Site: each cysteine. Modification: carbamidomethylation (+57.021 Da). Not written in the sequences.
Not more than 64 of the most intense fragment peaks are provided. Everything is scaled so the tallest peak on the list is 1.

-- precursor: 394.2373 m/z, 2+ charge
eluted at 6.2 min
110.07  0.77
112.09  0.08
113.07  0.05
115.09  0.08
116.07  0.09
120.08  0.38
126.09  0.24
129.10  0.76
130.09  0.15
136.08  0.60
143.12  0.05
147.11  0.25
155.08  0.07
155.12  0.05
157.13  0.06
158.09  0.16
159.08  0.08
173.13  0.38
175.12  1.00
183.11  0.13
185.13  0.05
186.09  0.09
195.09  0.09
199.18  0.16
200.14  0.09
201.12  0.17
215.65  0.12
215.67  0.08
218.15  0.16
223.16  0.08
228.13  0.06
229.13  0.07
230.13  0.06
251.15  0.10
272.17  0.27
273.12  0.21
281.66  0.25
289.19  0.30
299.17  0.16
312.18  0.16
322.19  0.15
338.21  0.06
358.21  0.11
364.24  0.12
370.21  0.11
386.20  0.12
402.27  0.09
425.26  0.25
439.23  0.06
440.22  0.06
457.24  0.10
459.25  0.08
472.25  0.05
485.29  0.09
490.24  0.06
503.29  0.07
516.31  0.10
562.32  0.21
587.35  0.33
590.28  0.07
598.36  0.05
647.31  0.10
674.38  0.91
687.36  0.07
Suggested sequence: ISANIAAK (99%)
Formula: C34H62N10O11; Precursor mass error: +0.1 ppm; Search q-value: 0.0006; Taxon: Brachypodium distachyon
Labelled peaks: y1-H2O = 129.10, y1-NH3 = 130.09, y1 = 147.11, a2 = 173.13, b2-H2O = 183.11, y2-H2O = 200.14, b2 = 201.12, y2 = 218.15, int(SAN) = 273.12, y3 = 289.19, int(ANI) = 299.17, a4 = 358.21, int(ANIA) = 370.21, b4 = 386.20, y4 = 402.27, y5 = 516.31, y6 = 587.35, y7 = 674.38

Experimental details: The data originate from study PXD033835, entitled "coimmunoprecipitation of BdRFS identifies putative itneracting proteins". Material from Brachypodium distachyon was analysed. Conditions of this sample: material: leaf; health: healthy; extract: co-immunoprecipitation eluate, in-gel trypsin digest. Proteolytic enzyme: trypsin. Mass spectrometer: Q Exactive HF. Fragmentation method: HCD.